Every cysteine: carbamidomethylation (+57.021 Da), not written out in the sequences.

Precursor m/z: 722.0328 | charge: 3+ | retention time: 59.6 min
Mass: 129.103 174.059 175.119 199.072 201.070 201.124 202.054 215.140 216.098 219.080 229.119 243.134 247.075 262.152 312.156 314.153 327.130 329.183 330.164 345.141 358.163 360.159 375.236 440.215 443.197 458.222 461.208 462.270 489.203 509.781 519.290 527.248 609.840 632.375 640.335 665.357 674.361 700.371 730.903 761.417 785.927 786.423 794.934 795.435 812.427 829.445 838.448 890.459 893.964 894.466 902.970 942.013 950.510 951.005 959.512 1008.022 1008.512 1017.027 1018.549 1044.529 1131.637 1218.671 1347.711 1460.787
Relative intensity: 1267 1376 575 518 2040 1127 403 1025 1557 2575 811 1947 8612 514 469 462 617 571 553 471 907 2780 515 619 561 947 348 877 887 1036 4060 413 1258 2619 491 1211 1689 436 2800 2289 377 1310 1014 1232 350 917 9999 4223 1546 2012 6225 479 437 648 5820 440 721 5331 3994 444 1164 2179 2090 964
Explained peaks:
  838.45 y15++
  247.08 b2
  902.97 y16++
  959.51 y17++
  1017.03 y18++
  890.46 y8
  519.29 y5
  1018.55 y9
  730.90 y13++
  360.16 b3
  632.38 y6
  219.08 a2
  761.42 y7
  1218.67 y11
  1347.71 y12
  894.47 y16-H2O++ isotope
  243.13 int(LE)
  674.36 y12++
  216.10 int(SQ)
  893.96 y16-H2O++
  786.42 y14-NH3++
  609.84 y11++
  795.44 y14++ isotope
  665.36 y12-H2O++
  1131.64 y10
  201.12 int(SL)
  509.78 y9++
  215.14 int(LE-CO)
  794.93 y14++
  1460.79 y13
  458.22 int(LESQ)
  829.45 y15-H2O++
  358.16 int(DLE)
  489.20 b4
  462.27 y4
  229.12 int(DL)
  1008.51 y18-NH3++
  951.01 y17-NH3++
  327.13 int(ESQ-H2O)
  175.12 y1
  329.18 int(SQI)
  330.16 int(LES)
  375.24 y3
  262.15 y2
  345.14 int(ESQ)
  312.16 int(LES-H2O)
  1008.02 y18-H2O++
  950.51 y17-H2O++
  785.93 y14-H2O++
  461.21 a4
Shortlist:
#1 MDLESQIESLKEELGSLSR (0.99)
Intensity explained: 91%
From protein: Phakinin (BFSP2, Q13515)
Location: 221-239
Neutral mass: 2163.077 Da

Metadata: The sample material stems from Homo sapiens. Protein cleavage by trypsin. Fragmentation by HCD.